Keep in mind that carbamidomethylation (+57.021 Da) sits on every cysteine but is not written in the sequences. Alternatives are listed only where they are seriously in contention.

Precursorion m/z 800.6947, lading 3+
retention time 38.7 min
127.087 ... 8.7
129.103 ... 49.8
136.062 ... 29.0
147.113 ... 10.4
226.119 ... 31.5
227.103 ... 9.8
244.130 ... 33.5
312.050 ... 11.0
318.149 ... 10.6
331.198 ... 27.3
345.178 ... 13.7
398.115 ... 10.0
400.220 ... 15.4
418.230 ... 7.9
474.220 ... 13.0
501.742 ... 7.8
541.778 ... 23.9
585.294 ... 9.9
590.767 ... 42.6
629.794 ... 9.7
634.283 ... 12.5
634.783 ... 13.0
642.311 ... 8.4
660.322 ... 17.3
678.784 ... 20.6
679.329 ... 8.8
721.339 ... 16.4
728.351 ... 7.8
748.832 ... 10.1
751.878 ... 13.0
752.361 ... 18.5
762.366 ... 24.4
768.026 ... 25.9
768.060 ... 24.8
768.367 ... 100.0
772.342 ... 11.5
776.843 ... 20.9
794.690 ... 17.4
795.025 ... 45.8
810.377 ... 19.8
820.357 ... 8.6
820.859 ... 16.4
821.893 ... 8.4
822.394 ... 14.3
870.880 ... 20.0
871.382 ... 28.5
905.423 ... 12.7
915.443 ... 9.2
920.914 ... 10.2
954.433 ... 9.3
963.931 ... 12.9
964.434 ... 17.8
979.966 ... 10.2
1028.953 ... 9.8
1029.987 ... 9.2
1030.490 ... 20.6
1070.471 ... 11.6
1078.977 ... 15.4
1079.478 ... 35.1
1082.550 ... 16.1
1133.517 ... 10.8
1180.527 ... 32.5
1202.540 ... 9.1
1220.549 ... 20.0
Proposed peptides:
1. DKTESVTSGPMSPEGSPSKS[Phospho]PSK | 0.65
2. DKTESVTSGPMSPEGSPS[Phospho]KSPSK | 0.25
3. DKTESVTSGPMSPEGS[Phospho]PSKSPSK | 0.05
From protein: Beta-adducin (ADD2, P35612)
Position in protein: 682-704
Taxon: Homo sapiens
Observed mass: 2399.062 Da
Ion assignments for the leading candidate: y1 at 147.113, y3 at 331.198, y7 at 810.377, y9 at 954.433, y11 at 1180.527, y11++ at 590.767, y12++ at 634.283, y15++ at 776.843, y16++ at 820.357, y17++ at 870.880, y19++ at 963.931, y21++ at 1078.977, b2 at 244.130, b3 at 345.178, b4 at 474.220, b6 at 660.322, b9 at 905.423, b10++ at 501.742, b11 at 1133.517, b12 at 1220.549, y1-H2O at 129.103, y4-H3PO4 at 400.220, y11-H3PO4 at 1082.550, y11-H3PO4++ at 541.778, y12-H3PO4++ at 585.294, y17-H3PO4++ at 821.893, y21-H3PO4++ at 1029.987, y21-NH3++ at 1070.471, b2-H2O at 226.119, b2-NH3 at 227.103, b6-H2O at 642.311, b12-H2O at 1202.540, prec-H2O+++ at 794.690, prec-NH3+++ at 795.025, y12++ iso1 at 634.783, y16++ iso1 at 820.859, y17-H3PO4++ iso1 at 822.394, y17++ iso1 at 871.382, y19++ iso1 at 964.434, y21-H3PO4++ iso1 at 1030.490, y21++ iso1 at 1079.478

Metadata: Sample species: Homo sapiens. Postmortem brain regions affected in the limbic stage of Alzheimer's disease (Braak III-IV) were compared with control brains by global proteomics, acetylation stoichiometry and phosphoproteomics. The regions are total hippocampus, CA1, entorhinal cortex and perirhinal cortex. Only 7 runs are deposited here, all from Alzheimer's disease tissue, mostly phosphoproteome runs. Proteolytic enzyme: trypsin. Instrument: Q Exactive HF (fragmentation by HCD).